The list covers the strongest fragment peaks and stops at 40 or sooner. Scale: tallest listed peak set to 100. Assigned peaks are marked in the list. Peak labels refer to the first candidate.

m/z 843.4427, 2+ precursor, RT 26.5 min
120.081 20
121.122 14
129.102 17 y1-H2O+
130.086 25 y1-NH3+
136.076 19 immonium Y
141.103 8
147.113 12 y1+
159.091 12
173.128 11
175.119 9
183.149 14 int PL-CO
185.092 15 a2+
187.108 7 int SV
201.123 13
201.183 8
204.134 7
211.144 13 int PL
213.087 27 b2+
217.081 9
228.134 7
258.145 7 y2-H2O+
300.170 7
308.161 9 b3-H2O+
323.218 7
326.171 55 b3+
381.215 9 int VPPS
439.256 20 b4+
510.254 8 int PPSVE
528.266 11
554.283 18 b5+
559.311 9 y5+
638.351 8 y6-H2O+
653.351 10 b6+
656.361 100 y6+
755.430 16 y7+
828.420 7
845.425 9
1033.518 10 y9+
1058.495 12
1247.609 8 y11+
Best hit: DPLLDVYDVPPSVEK
Conf.: 90%
PTMs: none; Molecular formula: C77H120N16O26; Theoretical neutral mass: 1684.8560 Da; Precursor error: +8.8 ppm; Matched intensity: 72%; Cleavages seen: 9 of 14; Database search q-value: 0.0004; Source protein: Breast cancer anti-estrogen resistance protein 1 (Bcar1, Q61140); Protein positions: 285-299; Protein's organism: Mus musculus; Neutral mass: 1684.871 Da; Order taken from the database: D1-P2, Y7-D8, P11-E14

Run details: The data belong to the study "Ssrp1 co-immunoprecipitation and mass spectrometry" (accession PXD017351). The sample originates from Mus musculus. Recorded for this sample: strain: E14 embryonic stem cells; material: cells; treatment: control: 3HA tag only (empty pCAG-3HA); extract: anti-HA immunoprecipitation. Peptides were produced with trypsin as the protease. MS/MS on Q Exactive, fragmentation by HCD.